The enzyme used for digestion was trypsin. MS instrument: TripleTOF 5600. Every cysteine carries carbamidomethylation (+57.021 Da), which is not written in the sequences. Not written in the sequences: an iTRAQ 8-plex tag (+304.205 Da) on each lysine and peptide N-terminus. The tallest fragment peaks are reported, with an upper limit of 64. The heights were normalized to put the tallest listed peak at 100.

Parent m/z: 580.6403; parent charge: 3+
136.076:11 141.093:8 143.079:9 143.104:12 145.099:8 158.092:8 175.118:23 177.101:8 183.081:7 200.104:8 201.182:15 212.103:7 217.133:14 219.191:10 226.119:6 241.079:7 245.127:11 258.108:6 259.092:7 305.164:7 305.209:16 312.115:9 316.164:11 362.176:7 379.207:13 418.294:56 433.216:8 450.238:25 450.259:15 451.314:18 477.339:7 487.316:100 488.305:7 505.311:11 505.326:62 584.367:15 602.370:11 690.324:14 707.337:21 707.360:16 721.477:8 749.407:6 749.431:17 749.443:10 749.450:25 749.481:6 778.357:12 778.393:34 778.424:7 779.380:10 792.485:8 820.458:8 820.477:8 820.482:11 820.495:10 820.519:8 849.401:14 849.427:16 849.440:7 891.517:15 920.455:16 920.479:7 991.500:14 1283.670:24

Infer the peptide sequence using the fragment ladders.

From precursor m/z 580.6403 and charge 3+, the neutral mass comes to 1738.899 Da.

With water plus a proton (19.018) as the starting point, the y ladder from the C-terminus reads:
y1 175.118: +156.100 = R
y3 379.207: +204.089 = a gap that may be F + G (this step gives no order)
y4 450.238: +71.031 = A
y6 707.337: +257.099 = a gap that may be A + W, or C(+57.02) + P, or E + Q (this step gives no order)
y7 778.393: +71.056 = A
y8 849.427: +71.034 = A
y9 920.455: +71.028 = A
y10 991.500: +71.045 = A
Spacing between the final y ion and MH+: 748.41 = a gap, left open

Stepping through the b ions from the N-terminus, beginning from a proton (1.007):
b1 418.294: +417.287 = L/I with the terminal +304.21
b2 505.326: +87.032 = S
b3 602.370: +97.044 = P
b4 749.450: +147.080 = F
b5 820.482: +71.032 = A
b6 891.517: +71.035 = A

So far the sequence reads LSPFAAAA(257.099 Da)A(204.089 Da)R, with masses in place of the unread parts. Each L may be isoleucine.

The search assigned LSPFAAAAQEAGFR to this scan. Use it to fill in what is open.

257.099: QE, 257.101 by calculation
204.089: GF, 204.090 by calculation
The peptide's calculated mass is 1738.931 Da.

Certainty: very high, 99%
Assigned peaks:
mz,ion
175.12,y(1)
379.21,y(3)
450.24,y(4)
707.34,y(6)
778.39,y(7)
849.43,y(8)
920.46,y(9)
991.50,y(10)
418.29,b(1)
505.33,b(2)
602.37,b(3)
749.45,b(4)
820.48,b(5)
891.52,b(6)
158.09,y(1)-NH3
305.16,y(2)-NH3
362.18,y(3)-NH3
433.22,y(4)-NH3
690.32,y(6)-NH3
487.32,b(2)-H2O
584.37,b(3)-H2O
477.34,a(2)
792.49,a(5)
143.08,internal-AA
200.10,internal-AQ
217.13,internal-PF-CO
245.13,internal-PF
258.11,internal-QE
316.16,internal-PFA
305.21,cleaved tag